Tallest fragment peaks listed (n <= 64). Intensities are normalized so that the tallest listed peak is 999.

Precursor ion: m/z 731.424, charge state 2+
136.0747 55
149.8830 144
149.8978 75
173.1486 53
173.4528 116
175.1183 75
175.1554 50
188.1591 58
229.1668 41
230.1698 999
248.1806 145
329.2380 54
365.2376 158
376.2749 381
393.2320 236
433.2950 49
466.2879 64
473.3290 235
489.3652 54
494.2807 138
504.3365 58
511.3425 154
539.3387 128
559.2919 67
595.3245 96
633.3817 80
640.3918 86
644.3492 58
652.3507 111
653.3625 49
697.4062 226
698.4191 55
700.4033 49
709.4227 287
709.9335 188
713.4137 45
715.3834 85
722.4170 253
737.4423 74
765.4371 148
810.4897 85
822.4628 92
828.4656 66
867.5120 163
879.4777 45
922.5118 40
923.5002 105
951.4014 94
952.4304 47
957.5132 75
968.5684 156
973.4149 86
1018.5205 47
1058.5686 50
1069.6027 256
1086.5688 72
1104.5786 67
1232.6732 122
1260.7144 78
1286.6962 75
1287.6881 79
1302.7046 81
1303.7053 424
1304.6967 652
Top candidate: [TMT6plex]-YTTGLGTYK[TMT6plex]
Assignment confidence: 0.99
Lower-ranked matches: -
Mods: a TMT 6/10/11-plex tag on the N-terminus and a TMT 6/10/11-plex tag on K9
Chemical formula: C62[13C]8H110N12[15N]2O19
Intensity explained: 48%
Annotation: 230.17 is whole tag, 376.27 is y1, 1069.60 is y8, 722.42 is prec-H2O++, 393.23 is b1, 697.41 is y4, 867.51 is y6, 365.24 is a1, 968.57 is y7, 765.44 is b5, 494.28 is b2, 539.34 is y2, 652.35 is b4, 923.50 is b7, 595.32 is b3, 822.46 is b6, 640.39 is y3, 810.49 is y5, 737.44 is a5, 1086.57 is b8, 466.29 is a2, 136.07 is Imm-Y, 1058.57 is a8

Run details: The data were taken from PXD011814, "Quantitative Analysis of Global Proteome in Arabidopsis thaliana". The sample material stems from Arabidopsis thaliana. Conditions of this sample: material: seedling. Protein cleavage by trypsin. Spectra were recorded on Q Exactive using HCD fragmentation.